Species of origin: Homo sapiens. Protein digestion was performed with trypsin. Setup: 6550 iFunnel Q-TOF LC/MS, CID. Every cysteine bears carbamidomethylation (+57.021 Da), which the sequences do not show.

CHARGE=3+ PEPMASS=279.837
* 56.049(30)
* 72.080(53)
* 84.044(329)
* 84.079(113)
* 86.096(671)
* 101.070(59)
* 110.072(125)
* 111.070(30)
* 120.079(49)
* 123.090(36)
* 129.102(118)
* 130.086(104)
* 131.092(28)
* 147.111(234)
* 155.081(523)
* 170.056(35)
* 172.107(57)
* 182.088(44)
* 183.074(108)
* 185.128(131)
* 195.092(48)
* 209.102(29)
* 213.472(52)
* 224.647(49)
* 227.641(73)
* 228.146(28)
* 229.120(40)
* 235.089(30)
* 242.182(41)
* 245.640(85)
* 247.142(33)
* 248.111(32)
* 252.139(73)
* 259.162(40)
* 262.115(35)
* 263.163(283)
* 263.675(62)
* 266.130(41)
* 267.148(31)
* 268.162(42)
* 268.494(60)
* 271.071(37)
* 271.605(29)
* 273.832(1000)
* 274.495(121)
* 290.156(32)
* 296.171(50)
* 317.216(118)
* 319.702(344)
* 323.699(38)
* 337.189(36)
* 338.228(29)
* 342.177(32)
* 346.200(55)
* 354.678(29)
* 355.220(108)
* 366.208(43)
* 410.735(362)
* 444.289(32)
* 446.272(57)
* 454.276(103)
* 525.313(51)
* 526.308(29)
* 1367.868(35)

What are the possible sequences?
#1 QALAHGLK: 0.99

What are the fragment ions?
Q-NH3 immonium (84.044) | K-NH3 immonium (84.079) | L/I immonium (86.096) | a1 (101.070) | H immonium (110.072) | y1-H2O (129.102) | y1-NH3 (130.086) | y1 (147.111) | a2 (172.107) | b2-NH3 (183.074) | internal-AL (185.128) | internal-AH (209.102) | y6+++ (213.472) | y4++ (227.641) | b5-H2O++ (252.139) | y5++ (263.163) | prec-H2O+++ (273.832) | y3 (317.216) | y6++ (319.702) | b7-H2O++ (337.189) | b7++ (346.200) | y7++ (355.220) | b4-H2O (366.208) | y4 (454.276) | y5 (525.313)